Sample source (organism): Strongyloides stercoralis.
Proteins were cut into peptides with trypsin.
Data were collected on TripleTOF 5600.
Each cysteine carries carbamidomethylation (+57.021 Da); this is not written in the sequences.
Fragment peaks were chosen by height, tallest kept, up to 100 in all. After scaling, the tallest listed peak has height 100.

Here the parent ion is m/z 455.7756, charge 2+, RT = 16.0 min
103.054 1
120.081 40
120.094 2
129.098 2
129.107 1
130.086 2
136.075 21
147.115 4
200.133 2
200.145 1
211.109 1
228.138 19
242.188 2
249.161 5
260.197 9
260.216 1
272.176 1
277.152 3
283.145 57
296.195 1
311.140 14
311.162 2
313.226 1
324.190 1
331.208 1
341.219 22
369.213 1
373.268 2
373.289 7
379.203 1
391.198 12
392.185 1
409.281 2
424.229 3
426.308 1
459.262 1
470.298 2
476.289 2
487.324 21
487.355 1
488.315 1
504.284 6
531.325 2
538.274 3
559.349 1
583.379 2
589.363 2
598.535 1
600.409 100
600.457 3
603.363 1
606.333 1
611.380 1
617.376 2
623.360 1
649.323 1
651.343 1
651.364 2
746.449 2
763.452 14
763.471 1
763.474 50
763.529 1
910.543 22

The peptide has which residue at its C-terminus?
Lysine, i.e. K.

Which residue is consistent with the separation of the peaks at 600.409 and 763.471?
Peak-to-peak difference 163.062; matches tyrosine (Y), residue mass 163.063.

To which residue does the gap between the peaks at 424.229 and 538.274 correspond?
The distance between the peaks is 114.045, which fits the residue mass of asparagine (N), 114.043.

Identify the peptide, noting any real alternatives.
FYINLLK [near certain]

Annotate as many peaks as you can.
immonium F (120.08), y1-NH3 (130.09), immonium Y (136.08), y1 (147.12), y2-H2O (242.19), y2 (260.20), a2 (283.15), b2 (311.14), internal INL (341.22), internal YIN (391.20), b3 (424.23), y4-NH3 (470.30), y4 (487.32), internal YINL (504.28), b4 (538.27), y5-NH3 (583.38), y5 (600.41), a5 (623.36), b5 (651.34), y6-NH3 (746.45), y6 (763.47), parent (910.54)